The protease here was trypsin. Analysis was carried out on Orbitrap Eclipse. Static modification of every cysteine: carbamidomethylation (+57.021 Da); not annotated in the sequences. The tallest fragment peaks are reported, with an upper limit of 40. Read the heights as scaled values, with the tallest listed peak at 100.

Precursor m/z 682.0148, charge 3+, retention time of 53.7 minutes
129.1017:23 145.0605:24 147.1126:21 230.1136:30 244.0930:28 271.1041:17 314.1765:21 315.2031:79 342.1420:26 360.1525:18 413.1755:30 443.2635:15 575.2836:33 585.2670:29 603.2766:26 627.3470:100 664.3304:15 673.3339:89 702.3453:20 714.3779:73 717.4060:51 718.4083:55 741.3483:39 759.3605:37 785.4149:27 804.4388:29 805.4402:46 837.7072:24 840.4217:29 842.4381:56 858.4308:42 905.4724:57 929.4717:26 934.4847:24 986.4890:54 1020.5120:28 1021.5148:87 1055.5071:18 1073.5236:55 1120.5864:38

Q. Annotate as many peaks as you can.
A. 147.11 y1 | 315.20 y3 | 443.26 y5 | 627.35 y7 | 314.18 y7^2+ | 714.38 y8 | 785.41 y9 | 842.44 y10 | 929.47 y11 | 986.49 y12 | 1073.52 y13 | 145.06 b2 | 360.15 b5 | 603.28 b8 | 702.35 b9 | 759.36 b10 | 858.43 b11 | 129.10 y1-H2O | 1055.51 y13-H2O | 271.10 b4-H2O | 342.14 b5-H2O | 413.18 b6-H2O | 585.27 b8-H2O | 741.35 b10-H2O | 840.42 b11-H2O

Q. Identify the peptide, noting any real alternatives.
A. SGSGAATAVGVLSGSGASPSGAPAK (firm, 99%)

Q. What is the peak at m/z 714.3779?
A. That peak, m/z 714.3779, is y8: the last 8 residues (SPSGAPAK), charge 1+.

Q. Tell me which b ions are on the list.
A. b2, b5, b8, b9, b10 and b11.

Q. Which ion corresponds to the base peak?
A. The peak at m/z 627.3470 is y7: the last 7 residues (PSGAPAK), charge 1+.

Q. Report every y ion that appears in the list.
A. y1, y3, y5, y7, y8, y9, y10, y11, y12 and y13.